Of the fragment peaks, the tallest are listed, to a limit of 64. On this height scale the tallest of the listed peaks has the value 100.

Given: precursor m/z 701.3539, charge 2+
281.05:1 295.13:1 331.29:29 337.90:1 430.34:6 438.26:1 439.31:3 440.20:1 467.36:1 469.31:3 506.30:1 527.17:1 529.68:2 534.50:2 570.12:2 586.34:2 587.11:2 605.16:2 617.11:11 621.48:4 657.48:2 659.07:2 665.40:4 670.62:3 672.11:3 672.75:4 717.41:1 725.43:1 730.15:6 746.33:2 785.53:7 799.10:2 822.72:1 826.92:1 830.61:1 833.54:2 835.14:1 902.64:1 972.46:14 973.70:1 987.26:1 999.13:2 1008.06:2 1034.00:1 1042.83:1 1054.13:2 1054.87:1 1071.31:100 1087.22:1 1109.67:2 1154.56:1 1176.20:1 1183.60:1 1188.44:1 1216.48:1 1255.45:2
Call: (-17.03)-QYQDVIGNAVPSK, near certain, 99%
Modifications: cyclisation to pyroglutamate on the N-terminus
Calculated monoisotopic mass: 1400.6936 Da
Precursor error: -0.2 ppm
Matched intensity: 67%
Protein: Type II methyltransferase M1.BsuMI (ydiO, O34939)
Residues: 404-416
Fragment annotation:
  331.29 y3
  430.34 y4
  617.11 b5
  672.11 y7
  730.15 b6
  785.53 y8
  972.46 b9
  1071.31 b10

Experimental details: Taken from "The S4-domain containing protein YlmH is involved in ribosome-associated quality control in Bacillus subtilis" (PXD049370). The sample was taken from Bacillus subtilis subsp. subtilis str. 168. The study looks for new ribosome rescue factors in Bacillus subtilis and identifies YlmH as a ribosome-associated quality control factor. Proteomics of anti-FLAG pull-downs (YlmH-FLAG, other tagged proteins and an untagged control) confirmed that YlmH co-purifies with 50S ribosomal subunit proteins. Experimental condition: strain: 168; material: cells; medium: LB; extract: anti-FLAG affinity pull-down, in-gel tryptic digest. Digested with trypsin. Acquisition instrument: Q Exactive Plus. Fragment tolerance: 0.5 m/z.